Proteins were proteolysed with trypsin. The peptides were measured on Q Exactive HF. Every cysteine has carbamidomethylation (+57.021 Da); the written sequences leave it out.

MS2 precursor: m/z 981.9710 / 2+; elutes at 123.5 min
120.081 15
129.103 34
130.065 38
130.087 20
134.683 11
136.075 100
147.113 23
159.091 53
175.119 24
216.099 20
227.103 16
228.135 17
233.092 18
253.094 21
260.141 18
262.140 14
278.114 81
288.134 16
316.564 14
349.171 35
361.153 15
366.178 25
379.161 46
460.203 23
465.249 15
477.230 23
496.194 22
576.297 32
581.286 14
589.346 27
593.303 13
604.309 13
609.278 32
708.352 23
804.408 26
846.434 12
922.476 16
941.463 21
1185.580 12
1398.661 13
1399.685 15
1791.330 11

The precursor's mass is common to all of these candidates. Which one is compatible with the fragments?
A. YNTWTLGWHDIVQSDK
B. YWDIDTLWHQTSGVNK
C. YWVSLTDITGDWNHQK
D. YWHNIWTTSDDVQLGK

Option A: YNTWTLGWHDIVQSDK. Tally of matched b and y ions: 9 for A, 1 for B, 1 for C and 1 for D.

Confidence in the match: confident, 99%
Explained peaks: 147.11: y1 +K, 262.14: y2 +D, 349.17: y3 +S, 477.23: y4 +Q, 576.30: y5 +V, 804.41: y7 +DI, 941.46: y8 +H, 278.11: b2 +YN, 379.16: b3 +T, 129.10: y1-H2O, 130.09: y1-NH3, 460.20: y4-NH3, 361.15: b3-H2O, 216.10: int NT, 228.14: int VQ, 253.09: int HD, 260.14: int TW-CO, 288.13: int TW, 366.18: int HDI, 496.19: int GWHD, 136.08: immonium Y, 159.09: immonium W